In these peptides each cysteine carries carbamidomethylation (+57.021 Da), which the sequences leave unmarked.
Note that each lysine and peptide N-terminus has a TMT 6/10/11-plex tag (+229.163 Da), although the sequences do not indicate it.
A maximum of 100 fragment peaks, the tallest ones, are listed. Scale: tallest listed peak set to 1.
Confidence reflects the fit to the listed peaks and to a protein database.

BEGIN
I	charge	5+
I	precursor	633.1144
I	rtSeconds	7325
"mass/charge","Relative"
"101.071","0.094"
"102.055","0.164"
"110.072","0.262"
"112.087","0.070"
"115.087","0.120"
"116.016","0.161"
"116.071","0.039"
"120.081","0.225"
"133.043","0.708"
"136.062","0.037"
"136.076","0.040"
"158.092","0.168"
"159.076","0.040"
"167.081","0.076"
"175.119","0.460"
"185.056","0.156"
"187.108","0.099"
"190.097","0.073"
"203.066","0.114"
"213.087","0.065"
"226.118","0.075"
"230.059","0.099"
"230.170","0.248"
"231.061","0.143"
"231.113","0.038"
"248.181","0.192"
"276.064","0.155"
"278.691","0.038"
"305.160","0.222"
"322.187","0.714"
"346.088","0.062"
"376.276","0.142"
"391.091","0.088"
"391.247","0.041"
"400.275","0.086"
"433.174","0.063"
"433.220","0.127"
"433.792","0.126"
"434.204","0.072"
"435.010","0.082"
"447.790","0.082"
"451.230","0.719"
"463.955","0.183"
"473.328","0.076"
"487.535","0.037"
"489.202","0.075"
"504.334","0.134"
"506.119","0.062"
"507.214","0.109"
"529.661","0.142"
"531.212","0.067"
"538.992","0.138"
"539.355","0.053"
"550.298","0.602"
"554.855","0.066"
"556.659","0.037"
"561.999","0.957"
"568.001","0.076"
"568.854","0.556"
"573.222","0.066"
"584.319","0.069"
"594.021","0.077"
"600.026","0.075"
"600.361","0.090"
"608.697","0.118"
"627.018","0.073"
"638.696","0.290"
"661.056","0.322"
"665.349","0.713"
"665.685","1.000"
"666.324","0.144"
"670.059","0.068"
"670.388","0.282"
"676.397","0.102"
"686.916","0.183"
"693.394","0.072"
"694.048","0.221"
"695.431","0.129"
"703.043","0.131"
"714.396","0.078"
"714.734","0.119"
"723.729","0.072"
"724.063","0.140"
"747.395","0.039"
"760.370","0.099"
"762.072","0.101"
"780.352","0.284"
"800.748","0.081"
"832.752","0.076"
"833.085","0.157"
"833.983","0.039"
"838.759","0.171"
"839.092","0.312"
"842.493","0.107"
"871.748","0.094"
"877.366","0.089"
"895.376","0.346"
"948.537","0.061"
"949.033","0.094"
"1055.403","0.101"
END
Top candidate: VARPQILEPRPQS[+79.9663]PDLCDDDVEFR [0.99]
Calculated mass: 3160.5216 Da; Precursor error: +4.4 ppm; Intensity explained: 58%; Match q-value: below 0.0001; Precursor neutral mass: 3160.536 Da; Order not fixed by the main ion series: V1-A2, P4-Q5, P9-R10, P11-Q12, S13-D15
Labelled peaks: 101.071 = Q immonium, 102.055 = E immonium, 112.087 = R-NH3 immonium, 120.081 = F immonium, 133.043 = C(cam) immonium, 158.092 = y1-NH3, 175.119 = y1, 203.066 = internal DD-CO, 213.087 = internal PD, 226.118 = y3++, 230.170 = cleaved tag, 231.061 = internal DD, 276.064 = internal CD, 278.691 = b3++, 305.160 = y2-NH3, 322.187 = y2, 346.088 = internal DDD, 391.091 = internal CDD, 391.247 = b5++, 400.275 = b2, 433.220 = y3-H2O, 434.204 = y3-NH3, 447.790 = b6++, 451.230 = y3, 463.955 = b10+++, 504.334 = b7++, 506.119 = internal CDDD, 538.992 = b12+++, 539.355 = b3-NH3, 550.298 = y4, 568.854 = b8++, 665.349 = b15+++, 665.685 = b15+++ isotope, 686.916 = b10-NH3++, 695.431 = b10++, 703.043 = b16+++, 780.352 = y6, 842.493 = b13-H3PO4++, 877.366 = y7-H2O, 895.376 = y7, 948.537 = b15-H3PO4++, 949.033 = b15-H3PO4++ isotope, 1055.403 = y8

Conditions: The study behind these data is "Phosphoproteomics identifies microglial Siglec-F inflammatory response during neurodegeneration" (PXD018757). Sample organism: Mus musculus. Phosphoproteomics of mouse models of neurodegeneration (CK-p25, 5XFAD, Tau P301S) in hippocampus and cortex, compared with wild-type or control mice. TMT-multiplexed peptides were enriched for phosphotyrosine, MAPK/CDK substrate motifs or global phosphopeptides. Recorded for this sample: method: TMT labelled, phosphopeptide enrichment, LC-MS/MS. Digestion protease: trypsin. Fragmentation was done with HCD.